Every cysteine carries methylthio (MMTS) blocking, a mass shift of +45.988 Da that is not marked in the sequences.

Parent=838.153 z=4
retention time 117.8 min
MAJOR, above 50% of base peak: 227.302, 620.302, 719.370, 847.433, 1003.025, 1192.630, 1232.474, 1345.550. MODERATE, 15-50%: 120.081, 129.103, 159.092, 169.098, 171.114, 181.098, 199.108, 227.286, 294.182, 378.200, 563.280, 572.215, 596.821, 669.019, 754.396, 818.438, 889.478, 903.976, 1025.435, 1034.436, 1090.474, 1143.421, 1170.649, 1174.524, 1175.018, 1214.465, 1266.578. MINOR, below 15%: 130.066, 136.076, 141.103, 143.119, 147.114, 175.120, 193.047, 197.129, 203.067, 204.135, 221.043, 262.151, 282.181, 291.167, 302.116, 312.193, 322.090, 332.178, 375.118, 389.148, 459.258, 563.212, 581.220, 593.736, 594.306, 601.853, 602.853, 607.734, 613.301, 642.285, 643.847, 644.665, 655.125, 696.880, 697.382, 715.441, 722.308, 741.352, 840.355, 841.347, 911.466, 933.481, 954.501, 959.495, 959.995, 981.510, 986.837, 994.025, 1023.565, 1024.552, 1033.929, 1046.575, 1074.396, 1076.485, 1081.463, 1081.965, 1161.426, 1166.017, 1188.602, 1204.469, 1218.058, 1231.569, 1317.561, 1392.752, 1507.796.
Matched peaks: none
Ranked matches: no confident match
Precursor neutral mass: 3348.583 Da

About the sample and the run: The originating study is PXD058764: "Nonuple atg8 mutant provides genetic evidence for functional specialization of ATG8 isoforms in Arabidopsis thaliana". Origin (species): Arabidopsis thaliana. Conditions of this sample: strain: Col-0; material: seedlings, 7-day-old; extract: streptavidin pull-down of biotinylated proteins, on-bead trypsin digest. Digestion protease: trypsin. These are HCD spectra acquired on Orbitrap Exploris 480.